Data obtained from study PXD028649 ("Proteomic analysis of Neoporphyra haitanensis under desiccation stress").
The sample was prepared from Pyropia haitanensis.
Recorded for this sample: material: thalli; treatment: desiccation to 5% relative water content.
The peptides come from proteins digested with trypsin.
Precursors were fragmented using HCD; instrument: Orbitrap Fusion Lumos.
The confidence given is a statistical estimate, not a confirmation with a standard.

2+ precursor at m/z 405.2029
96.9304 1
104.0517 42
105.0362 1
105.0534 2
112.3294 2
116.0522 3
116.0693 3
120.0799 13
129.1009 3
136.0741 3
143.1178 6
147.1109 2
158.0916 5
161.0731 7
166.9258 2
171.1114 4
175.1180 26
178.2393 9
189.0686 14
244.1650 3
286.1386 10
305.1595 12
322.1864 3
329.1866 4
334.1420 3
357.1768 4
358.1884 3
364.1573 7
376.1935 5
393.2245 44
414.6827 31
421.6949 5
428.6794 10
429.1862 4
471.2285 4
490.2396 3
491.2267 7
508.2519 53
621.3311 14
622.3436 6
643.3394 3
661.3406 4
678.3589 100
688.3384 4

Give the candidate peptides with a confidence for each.
MGIDAFR
Confidence: 99%

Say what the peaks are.
175.1180 is y1 | 322.1864 is y2 | 393.2245 is y3 | 508.2519 is y4 | 621.3311 is y5 | 678.3589 is y6 | 189.0686 is b2 | 158.0916 is y1-NH3 | 305.1595 is y2-NH3 | 376.1935 is y3-NH3 | 490.2396 is y4-H2O | 491.2267 is y4-NH3 | 661.3406 is y6-NH3 | 161.0731 is a2 | 143.1178 is int GI-CO | 171.1114 is int GI | 286.1386 is int GID | 357.1768 is int GIDA | 104.0517 is Imm-M | 120.0799 is Imm-F | 105.0534 is Imm-M iso1